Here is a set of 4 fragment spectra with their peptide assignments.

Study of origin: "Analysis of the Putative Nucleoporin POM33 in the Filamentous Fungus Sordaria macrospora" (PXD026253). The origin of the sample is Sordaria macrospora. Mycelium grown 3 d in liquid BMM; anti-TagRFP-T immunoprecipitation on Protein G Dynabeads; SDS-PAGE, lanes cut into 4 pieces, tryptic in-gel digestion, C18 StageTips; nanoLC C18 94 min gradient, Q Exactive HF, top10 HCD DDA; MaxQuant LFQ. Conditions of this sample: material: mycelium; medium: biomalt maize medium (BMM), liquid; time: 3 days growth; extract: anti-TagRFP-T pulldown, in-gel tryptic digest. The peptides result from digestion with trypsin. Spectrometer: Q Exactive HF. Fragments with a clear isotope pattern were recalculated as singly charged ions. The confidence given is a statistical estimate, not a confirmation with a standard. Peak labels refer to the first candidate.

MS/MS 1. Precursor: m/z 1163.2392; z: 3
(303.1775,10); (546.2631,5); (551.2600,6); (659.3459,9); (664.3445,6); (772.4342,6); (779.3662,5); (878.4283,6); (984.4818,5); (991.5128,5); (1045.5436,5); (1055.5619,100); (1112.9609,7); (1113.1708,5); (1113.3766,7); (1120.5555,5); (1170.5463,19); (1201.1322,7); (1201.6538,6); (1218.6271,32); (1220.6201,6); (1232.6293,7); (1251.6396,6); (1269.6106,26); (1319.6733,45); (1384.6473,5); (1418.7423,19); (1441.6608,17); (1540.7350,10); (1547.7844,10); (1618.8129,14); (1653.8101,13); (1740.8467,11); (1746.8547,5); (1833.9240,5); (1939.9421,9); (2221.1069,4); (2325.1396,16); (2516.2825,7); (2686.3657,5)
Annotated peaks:
303.1775 → y3
546.2631 → y5
659.3459 → y6
772.4342 → y7
1055.5619 → y9
1218.6271 → y10
1319.6733 → y11
1418.7423 → y12
1547.7844 → y13
1618.8129 → y14
1833.9240 → y16
984.4818 → b9
1170.5463 → b11
1269.6106 → b12
1384.6473 → b13
1441.6608 → b14
1540.7350 → b15
1653.8101 → b16
1740.8467 → b17
1939.9421 → b19
Sequence: LASLHFAEDADVN[Deamidated]GVLSQAEVTYPWLLQDGAR at M+1 - 85%
Observed mass: 3486.696 Da (M+1 peak)

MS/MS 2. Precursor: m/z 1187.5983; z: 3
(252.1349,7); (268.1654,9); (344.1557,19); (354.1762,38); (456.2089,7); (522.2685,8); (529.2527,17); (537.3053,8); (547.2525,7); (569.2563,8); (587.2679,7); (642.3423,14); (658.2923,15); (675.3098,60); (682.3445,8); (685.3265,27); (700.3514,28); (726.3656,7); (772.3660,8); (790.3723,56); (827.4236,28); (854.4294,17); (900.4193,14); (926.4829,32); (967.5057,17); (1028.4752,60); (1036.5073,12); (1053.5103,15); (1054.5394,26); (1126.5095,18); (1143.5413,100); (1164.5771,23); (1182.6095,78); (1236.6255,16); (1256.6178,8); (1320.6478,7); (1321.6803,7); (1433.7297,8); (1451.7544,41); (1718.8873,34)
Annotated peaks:
790.3723 → y7
1143.5413 → y10
1256.6178 → y11
529.2527 → b5
642.3423 → b6
827.4236 → b8
926.4829 → b9
1054.5394 → b10
1182.6095 → b11
1451.7544 → b14
1718.8873 → b17
354.1762 → y3-H2O
675.3098 → y6-H2O
772.3660 → y7-H2O
900.4193 → y8-H2O
1028.4752 → y9-H2O
1126.5095 → y10-NH3
682.3445 → b7-NH3
1036.5073 → b10-H2O
1164.5771 → b11-H2O
1433.7297 → b14-H2O
268.1654 → APV internal
344.1557 → SQQ internal
522.2685 → PQQPA internal
537.3053 → PTAPVA internal
547.2525 → PAYSQ internal
587.2679 → PATTSE internal
685.3265 → PQQPAY internal
Sequence: LSQAELGQVQQPTAPVAPATTSELPQQPAYSQQP - 90%
Observed mass: 3559.773 Da

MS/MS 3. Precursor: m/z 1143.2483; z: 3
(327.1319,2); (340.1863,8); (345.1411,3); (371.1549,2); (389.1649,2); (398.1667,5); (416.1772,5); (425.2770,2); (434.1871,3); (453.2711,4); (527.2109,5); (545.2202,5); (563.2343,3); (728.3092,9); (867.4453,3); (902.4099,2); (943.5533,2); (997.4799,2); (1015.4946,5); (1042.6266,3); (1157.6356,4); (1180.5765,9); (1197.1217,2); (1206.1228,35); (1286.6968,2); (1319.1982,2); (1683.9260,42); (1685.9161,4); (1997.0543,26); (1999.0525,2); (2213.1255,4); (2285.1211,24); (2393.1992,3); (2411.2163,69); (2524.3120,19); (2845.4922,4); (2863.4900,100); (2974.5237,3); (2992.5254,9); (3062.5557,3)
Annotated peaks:
943.5533 → y8
1042.6266 → y9
1286.6968 → y11
1683.9260 → y15
1997.0543 → y18
2213.1255 → y20
2411.2163 → y22
1206.1228 → y22(2+)
2524.3120 → y23
1319.1982 → y24(2+)
2863.4900 → y26
2992.5254 → y27
434.1871 → b5
563.2343 → b6
902.4099 → b9
1015.4946 → b10
2393.1992 → y22-H2O
1197.1217 → y22-H2O(2+)
2845.4922 → y26-H2O
2974.5237 → y27-H2O
345.1411 → b4-H2O
416.1772 → b5-H2O
545.2202 → b6-H2O
997.4799 → b10-H2O
340.1863 → PEL internal
389.1649 → STAE internal
425.2770 → LLPT internal
453.2711 → PELL internal
Sequence: SSSTAEPELLPTSEPTDPATKEDVQAIETILR at M+2 - 90%
Observed mass: 3426.723 Da (M+2 peak)

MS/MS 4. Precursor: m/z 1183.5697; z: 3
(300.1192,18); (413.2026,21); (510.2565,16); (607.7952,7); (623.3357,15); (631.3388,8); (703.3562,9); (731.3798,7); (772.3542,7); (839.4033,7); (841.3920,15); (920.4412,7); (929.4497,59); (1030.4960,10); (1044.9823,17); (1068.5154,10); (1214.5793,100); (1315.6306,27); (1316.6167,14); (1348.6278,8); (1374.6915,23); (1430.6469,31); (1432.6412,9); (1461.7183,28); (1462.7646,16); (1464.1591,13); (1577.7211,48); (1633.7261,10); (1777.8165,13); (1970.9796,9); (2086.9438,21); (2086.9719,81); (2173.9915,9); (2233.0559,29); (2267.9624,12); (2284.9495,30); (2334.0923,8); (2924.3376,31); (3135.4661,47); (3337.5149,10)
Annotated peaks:
703.3562 → y6
929.4497 → y8
1030.4960 → y9
1214.5793 → y11
607.7952 → y11(2+)
1315.6306 → y12
1430.6469 → y13
1577.7211 → y14
1777.8165 → y16
2086.9719 → y19
2173.9915 → y20
3135.4661 → y29
3337.5149 → y31
413.2026 → b4
510.2565 → b5
623.3357 → b6
1374.6915 → b13
1461.7183 → b14
731.3798 → b14(2+)
1970.9796 → b19
2233.0559 → b21
2334.0923 → b22
920.4412 → b18-H2O(2+)
300.1192 → PSD internal
1316.6167 → y12 M+1
Sequence: IPSDPLPESTTHVSPPDSIFDTPSTPESPASWR at M+1 - 90%
Observed mass: 3547.687 Da (M+1 peak)